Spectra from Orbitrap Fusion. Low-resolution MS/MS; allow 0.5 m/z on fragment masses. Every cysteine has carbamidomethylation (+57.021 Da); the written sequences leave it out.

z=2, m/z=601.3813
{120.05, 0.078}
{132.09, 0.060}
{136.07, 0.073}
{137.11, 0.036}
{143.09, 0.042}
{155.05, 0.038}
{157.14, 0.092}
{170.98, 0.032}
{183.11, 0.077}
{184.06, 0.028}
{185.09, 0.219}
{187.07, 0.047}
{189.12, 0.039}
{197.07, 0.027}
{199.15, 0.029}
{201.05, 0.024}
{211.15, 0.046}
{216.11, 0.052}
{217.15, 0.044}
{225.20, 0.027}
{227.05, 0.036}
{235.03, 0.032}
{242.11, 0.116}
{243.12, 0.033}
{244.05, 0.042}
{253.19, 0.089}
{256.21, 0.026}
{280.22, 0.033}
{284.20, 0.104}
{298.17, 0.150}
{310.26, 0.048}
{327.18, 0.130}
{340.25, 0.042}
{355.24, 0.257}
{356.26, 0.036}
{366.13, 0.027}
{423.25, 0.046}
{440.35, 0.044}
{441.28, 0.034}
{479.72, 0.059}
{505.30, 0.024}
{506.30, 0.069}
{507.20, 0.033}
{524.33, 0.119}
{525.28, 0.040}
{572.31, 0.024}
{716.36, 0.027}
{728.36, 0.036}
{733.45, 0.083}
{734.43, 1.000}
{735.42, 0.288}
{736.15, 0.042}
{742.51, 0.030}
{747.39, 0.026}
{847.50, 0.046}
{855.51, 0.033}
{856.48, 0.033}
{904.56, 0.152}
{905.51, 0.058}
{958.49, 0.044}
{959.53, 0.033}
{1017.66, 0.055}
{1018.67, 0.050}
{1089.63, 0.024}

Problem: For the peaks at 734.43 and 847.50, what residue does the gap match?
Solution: The peaks are 113.07 apart, matching leucine or isoleucine (L/I) with residue mass 113.08.

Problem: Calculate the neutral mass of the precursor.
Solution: The value is 1200.748 Da, the product of (m/z − 1.00728) and 2.

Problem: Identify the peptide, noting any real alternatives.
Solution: LALGIPLPELR[Label:13C(6)15N(4)]
Est. probability: 99%

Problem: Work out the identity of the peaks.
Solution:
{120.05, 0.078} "?"
{132.09, 0.060} "?"
{136.07, 0.073} "?"
{137.11, 0.036} "?"
{143.09, 0.042} "?"
{155.05, 0.038} "?"
{157.14, 0.092} "a2"
{170.98, 0.032} "?"
{183.11, 0.077} "?"
{184.06, 0.028} "?"
{185.09, 0.219} "y1 or b2"
{187.07, 0.047} "?"
{189.12, 0.039} "?"
{197.07, 0.027} "?"
{199.15, 0.029} "?"
{201.05, 0.024} "?"
{211.15, 0.046} "?"
{216.11, 0.052} "?"
{217.15, 0.044} "?"
{225.20, 0.027} "?"
{227.05, 0.036} "?"
{235.03, 0.032} "?"
{242.11, 0.116} "?"
{243.12, 0.033} "?"
{244.05, 0.042} "?"
{253.19, 0.089} "?"
{256.21, 0.026} "?"
{280.22, 0.033} "?"
{284.20, 0.104} "?"
{298.17, 0.150} "y2 or b3"
{310.26, 0.048} "?"
{327.18, 0.130} "a4"
{340.25, 0.042} "?"
{355.24, 0.257} "b4"
{356.26, 0.036} "b4 13C"
{366.13, 0.027} "?"
{423.25, 0.046} "?"
{440.35, 0.044} "a5"
{441.28, 0.034} "?"
{479.72, 0.059} "?"
{505.30, 0.024} "?"
{506.30, 0.069} "y4-H2O"
{507.20, 0.033} "?"
{524.33, 0.119} "y4"
{525.28, 0.040} "y4 13C"
{572.31, 0.024} "?"
{716.36, 0.027} "y6-H2O"
{728.36, 0.036} "?"
{733.45, 0.083} "?"
{734.43, 1.000} "y6"
{735.42, 0.288} "y6 13C"
{736.15, 0.042} "?"
{742.51, 0.030} "?"
{747.39, 0.026} "?"
{847.50, 0.046} "y7"
{855.51, 0.033} "?"
{856.48, 0.033} "?"
{904.56, 0.152} "y8 or b9"
{905.51, 0.058} "?"
{958.49, 0.044} "?"
{959.53, 0.033} "?"
{1017.66, 0.055} "?"
{1018.67, 0.050} "?"
{1089.63, 0.024} "?"

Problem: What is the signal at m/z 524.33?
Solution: The signal at m/z 524.33 corresponds to y4, namely the last 4 residues (PELR), charge 1+.

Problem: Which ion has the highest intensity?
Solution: m/z 734.43 corresponds to y6, i.e. the last 6 residues (PLPELR), charge 1+.

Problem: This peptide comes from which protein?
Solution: Multifunctional protein CAD (CAD, P27708), residues 709 to 719.

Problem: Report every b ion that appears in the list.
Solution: b4.